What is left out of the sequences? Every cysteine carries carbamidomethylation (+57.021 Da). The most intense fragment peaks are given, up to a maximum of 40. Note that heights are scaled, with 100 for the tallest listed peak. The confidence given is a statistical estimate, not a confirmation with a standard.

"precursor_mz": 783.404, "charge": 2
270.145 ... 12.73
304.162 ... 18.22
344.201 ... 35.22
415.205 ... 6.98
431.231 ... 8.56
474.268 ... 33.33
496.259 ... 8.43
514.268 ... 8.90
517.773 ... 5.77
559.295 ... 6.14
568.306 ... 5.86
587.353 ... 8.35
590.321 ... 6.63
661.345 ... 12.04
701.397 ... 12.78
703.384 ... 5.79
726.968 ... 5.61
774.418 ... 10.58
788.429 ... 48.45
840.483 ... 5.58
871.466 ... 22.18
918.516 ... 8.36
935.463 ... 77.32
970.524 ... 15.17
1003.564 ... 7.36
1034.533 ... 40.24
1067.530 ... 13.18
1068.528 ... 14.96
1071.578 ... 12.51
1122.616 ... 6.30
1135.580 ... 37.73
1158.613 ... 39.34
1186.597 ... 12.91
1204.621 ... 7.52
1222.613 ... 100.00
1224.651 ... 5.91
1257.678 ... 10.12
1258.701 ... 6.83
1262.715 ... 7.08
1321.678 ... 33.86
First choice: MLVSTVM[+15.9949]SNIGLER 99%
Formula: C65H116N18O22S2
Calculated mass: 1564.7953 Da
Matched intensity: 76%
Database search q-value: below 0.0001
Organism: Myxococcus xanthus
Precursor neutral mass: 1564.793 Da
What each peak is:
304.162 y2
474.268 y4
587.353 y5
701.397 y6
788.429 y7
935.463 y8
1034.533 y9
517.773 y9++
1135.580 y10
1222.613 y11
1321.678 y12
661.345 y12++
344.201 b3
431.231 b4
871.466 y8-CH4SO
1071.578 y10-CH4SO
1158.613 y11-CH4SO
1257.678 y12-CH4SO
514.268 b5-H2O

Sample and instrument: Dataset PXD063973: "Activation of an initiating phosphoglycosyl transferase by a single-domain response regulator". The biological source of the sample is Myxococcus xanthus DK 1622. The sample: strain: DK1622 background; material: cells. The proteins had been digested by trypsin. The instrument in this experiment was Orbitrap Exploris 480; ions were fragmented by HCD.